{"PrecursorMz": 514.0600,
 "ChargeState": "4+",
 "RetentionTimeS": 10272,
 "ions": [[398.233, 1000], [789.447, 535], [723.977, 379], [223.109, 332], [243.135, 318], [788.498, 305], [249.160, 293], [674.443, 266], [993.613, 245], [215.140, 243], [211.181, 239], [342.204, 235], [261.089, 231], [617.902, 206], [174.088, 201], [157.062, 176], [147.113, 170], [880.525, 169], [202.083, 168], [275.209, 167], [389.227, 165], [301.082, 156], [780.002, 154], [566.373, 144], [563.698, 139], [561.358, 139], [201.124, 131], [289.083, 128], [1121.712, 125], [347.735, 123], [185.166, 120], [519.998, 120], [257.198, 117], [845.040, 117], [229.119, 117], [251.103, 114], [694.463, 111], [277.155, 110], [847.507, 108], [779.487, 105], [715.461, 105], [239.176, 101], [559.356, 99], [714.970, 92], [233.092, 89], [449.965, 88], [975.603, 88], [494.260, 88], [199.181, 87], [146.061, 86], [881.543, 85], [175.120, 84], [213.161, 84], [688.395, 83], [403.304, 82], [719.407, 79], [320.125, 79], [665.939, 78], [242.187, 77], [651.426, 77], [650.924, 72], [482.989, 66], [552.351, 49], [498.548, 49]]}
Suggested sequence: NSYLEVLLKLADKYKKK
Posterior probability: 99%
Monoisotopic mass: 2052.1983 Da
Mass error: +6.1 ppm
Share of listed intensity explained: 40%
Backbone bonds with an ion: 14 of 16
Protein's organism: Homo sapiens
Measured neutral mass: 2052.211 Da
Annotation:
- 147.11: y1
- 275.21: y2
- 403.30: y3
- 566.37: y4
- 694.46: y5
- 347.74: y5²⁺
- 880.53: y7
- 993.61: y8
- 1121.71: y9
- 561.36: y9²⁺
- 617.90: y10²⁺
- 674.44: y11²⁺
- 449.97: y11³⁺
- 723.98: y12²⁺
- 482.99: y12³⁺
- 788.50: y13²⁺
- 845.04: y14²⁺
- 563.70: y14³⁺
- 202.08: b2
- 257.20: y2-H2O
- 975.60: y8-H2O
- 552.35: y9-H2O²⁺
- 714.97: y12-H2O²⁺
- 715.46: y12-NH3²⁺
- 779.49: y13-H2O²⁺
- 174.09: a2
- 342.20: int. LEV

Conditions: The analysed material came from Homo sapiens. Conditions of this sample: material: colon mucosa biopsy (sigmoid); clinical group: ulcerative colitis (non-inflamed tissue); method: nanoLC C18, Q Exactive Plus, positive DDA, label-free. The digestion used trypsin. Fragment ions were generated by HCD.